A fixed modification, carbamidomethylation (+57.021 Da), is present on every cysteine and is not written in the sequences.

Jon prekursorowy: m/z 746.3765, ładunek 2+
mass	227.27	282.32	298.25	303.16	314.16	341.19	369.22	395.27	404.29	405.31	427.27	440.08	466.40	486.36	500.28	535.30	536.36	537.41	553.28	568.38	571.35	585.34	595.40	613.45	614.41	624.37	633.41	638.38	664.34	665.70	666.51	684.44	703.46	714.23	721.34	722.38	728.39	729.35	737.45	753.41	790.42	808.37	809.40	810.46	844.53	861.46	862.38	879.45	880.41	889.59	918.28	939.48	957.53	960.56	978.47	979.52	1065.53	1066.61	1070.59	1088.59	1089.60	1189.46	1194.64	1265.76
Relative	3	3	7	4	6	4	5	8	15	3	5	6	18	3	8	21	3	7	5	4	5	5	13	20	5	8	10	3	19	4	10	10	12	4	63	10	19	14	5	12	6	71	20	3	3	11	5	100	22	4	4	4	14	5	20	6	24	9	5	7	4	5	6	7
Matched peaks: {"303.16": "y2", "404.29": "y3", "535.30": "y4", "664.34": "y5", "721.34": "y6", "808.37": "y7", "879.45": "y8", "978.47": "y9", "1065.53": "y10", "1194.64": "y11", "1265.76": "y12", "633.41": "y12++", "227.27": "b2", "298.25": "b3", "427.27": "b4", "613.45": "b6", "684.44": "b7", "957.53": "b10", "1088.59": "b11", "1189.46": "b12", "790.42": "y7-H2O", "861.46": "y8-H2O", "960.56": "y9-H2O", "595.40": "b6-H2O", "666.51": "b7-H2O", "753.41": "b8-H2O", "939.48": "b10-H2O", "1070.59": "b11-H2O", "486.36": "a5", "585.34": "a6", "737.45": "parent-H2O++", "405.31": "y3 iso1", "536.36": "y4 iso1", "614.41": "b6 iso1", "722.38": "y6 iso1", "809.40": "y7 iso1", "880.41": "y8 iso1", "979.52": "y9 iso1", "1066.61": "y10 iso1", "1089.60": "b11 iso1"}
Likeliest peptide: ILAESVASGEMTQR [very high, 99%]
Modified residues: none
Calculated monoisotopic mass: 1490.7399 Da
Mass error: -1.0 ppm
Backbone bonds with an ion: 11 of 13
Neutral mass: 1490.738 Da
Order not shown by the fragments: Q13-R14

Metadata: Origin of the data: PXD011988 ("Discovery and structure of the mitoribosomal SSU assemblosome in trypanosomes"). The analysed material came from Trypanosoma brucei brucei TREU927. Affinity-purified small subunit assembly intermediate of the Trypanosoma brucei mitochondrial ribosome was analysed by LC-MS/MS to inventory mitoribosomal proteins and maturation factors. The inventory supported a cryo-EM structure. No comparison groups are designed. Sample conditions: strain: TREU927; material: affinity-purified mitoribosomal small subunit assembly intermediate. The proteins had been digested by trypsin. Instrument for these spectra: LTQ Orbitrap Elite. Fragment masses are of low resolution, good to about 0.5 m/z.